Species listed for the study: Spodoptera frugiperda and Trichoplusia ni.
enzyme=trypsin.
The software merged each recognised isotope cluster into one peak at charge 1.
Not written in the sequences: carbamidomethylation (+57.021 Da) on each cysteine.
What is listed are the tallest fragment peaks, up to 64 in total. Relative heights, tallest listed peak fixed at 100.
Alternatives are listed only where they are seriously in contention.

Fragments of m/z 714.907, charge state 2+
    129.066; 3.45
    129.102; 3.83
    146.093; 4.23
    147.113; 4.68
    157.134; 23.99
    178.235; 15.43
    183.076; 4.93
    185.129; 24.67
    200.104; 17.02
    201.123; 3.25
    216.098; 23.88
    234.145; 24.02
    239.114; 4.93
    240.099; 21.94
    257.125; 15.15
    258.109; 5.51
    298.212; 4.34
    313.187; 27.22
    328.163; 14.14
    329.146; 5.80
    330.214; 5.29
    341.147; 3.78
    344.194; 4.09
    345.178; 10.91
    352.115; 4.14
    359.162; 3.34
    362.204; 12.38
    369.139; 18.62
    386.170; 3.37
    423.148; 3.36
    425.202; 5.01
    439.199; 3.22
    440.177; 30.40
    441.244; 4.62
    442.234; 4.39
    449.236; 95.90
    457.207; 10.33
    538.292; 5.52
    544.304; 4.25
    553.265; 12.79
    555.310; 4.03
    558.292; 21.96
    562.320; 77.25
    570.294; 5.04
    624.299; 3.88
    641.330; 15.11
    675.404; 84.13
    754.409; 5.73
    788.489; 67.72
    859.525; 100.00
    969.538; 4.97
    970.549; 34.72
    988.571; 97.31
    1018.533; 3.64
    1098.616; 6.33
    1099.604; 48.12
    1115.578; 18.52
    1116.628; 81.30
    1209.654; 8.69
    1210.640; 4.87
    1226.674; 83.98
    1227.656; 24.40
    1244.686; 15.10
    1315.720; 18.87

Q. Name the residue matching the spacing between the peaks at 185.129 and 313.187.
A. A difference of 128.058 is observed; it matches glutamine (Q), residue mass 128.059.

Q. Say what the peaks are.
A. y1 147.113, y2 234.145, y3 362.204, y4 449.236, y5 562.320, y6 675.404, y7 788.489, y8 859.525, y9 988.571, y10 1116.628, y11 1244.686, y12 1315.720, b2 185.129, b3 313.187, b4 441.244, b5 570.294, b6 641.330, b7 754.409, y1-H2O 129.102, y3-H2O 344.194, y3-NH3 345.178, y5-H2O 544.304, y10-H2O 1098.616, y10-NH3 1099.604, y11-H2O 1226.674, y11-NH3 1227.656, b5-NH3 553.265, b6-NH3 624.299, a2 157.134, internal AQ 200.104, internal LS 201.123, internal SQ 216.098, internal QE-H2O 240.099, internal QQ 257.125, internal QE 258.109, internal ALL 298.212, internal AQQ 328.163, internal QEA 329.146, internal QQE 386.170, internal QEAL 442.234, internal AQQE 457.207

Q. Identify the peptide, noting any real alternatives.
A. IAQQEALLLSQSK (0.99)

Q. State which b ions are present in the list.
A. b2, b3, b4, b5, b6 and b7.

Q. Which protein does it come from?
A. G patch domain-containing protein 4 (LOC113504118, A0A7E5WNW7, Trichoplusia ni), residues 173 to 185.

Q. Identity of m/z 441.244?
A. mz=441.244; ion=b4; description=the first 4 residues (IAQQ), charge 1+